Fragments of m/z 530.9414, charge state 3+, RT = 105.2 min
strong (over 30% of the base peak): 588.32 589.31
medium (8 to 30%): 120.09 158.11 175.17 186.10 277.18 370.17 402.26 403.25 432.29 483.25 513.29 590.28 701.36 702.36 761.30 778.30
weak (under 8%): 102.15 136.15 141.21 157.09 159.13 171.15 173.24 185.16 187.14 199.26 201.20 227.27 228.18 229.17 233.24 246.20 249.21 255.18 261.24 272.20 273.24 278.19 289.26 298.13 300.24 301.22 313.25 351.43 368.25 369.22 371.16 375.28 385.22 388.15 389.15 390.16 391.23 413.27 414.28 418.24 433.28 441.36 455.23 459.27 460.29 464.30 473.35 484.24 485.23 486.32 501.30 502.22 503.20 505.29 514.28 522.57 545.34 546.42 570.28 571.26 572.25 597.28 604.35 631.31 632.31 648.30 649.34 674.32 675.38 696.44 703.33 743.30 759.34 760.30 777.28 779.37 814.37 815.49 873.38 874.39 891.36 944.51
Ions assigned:
- y1 +R, 175.17
- y2 +N, 289.26
- y3 +L, 402.26
- y5 +GE, 588.32
- y6 +L, 701.36
- b2 +NA, 186.10
- b3 +D, 301.22
- b4 +S, 388.15
- b5 +I, 501.30
- b6 +F, 648.30
- b7 +E, 777.28
- y4-H2O, 513.29
- y5-H2O, 570.28
- b4-H2O, 370.17
- b5-H2O, 483.25
- b6-NH3, 631.31
- a2 or y1-NH3, 158.11
- imm(F), 120.09
Interpretation: NADSIFELLGELNR
Confidence: very high
Modifications: none
Formula: C69H111N19O24
Theoretical neutral mass: 1589.8049 Da
Precursor mass error: -1.6 ppm
Matched intensity: 35%
Backbone bonds with an ion: 11 of 13
Residues the ladder does not order: N1-A2, G10-E11

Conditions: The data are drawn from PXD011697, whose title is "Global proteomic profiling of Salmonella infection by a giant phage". Recorded for this sample: organism: Salmonella enterica serovar Typhimurium; material: cells; medium: M9CA medium with glucose. For digestion, trypsin was used. Spectra were acquired on Orbitrap Fusion Lumos. MS2 resolution: low (0.5 m/z tolerance).